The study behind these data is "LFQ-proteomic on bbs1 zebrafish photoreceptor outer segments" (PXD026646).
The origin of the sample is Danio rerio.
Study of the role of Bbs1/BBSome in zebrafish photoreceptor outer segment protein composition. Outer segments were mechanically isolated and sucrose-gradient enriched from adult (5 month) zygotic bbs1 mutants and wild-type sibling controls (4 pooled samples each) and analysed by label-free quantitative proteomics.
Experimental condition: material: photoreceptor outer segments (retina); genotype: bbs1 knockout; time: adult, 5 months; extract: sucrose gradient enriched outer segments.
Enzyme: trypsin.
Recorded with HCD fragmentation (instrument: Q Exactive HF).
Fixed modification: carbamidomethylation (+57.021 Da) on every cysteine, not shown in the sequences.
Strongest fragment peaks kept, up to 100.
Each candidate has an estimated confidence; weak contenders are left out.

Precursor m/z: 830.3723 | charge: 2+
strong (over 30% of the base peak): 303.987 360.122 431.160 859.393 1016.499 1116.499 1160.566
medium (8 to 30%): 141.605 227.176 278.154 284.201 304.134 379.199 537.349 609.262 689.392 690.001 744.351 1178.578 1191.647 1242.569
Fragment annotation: 278.154 is y2 | 360.122 is b3 | 379.199 is y3 | 431.160 is b4 | 609.262 is y5 | 859.393 is y7 | 1116.499 is y9
Call: (ac)-MEGALEQHLDDTMK (99%)
Modified residues: acetylation on the N-terminus; Elemental formula: C68H110N18O26S2; Calculated monoisotopic mass: 1658.7280 Da; Precursor error: +1.2 ppm; Matched intensity: 36%; Cleavages seen: 7 of 13; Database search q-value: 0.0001; Source protein: Ragulator complex protein LAMTOR5 (lamtor5, E7FA90); Protein positions: 1-14; Stretches of unproven order: M1-G3, E6-Q7, H8-L9, M13-K14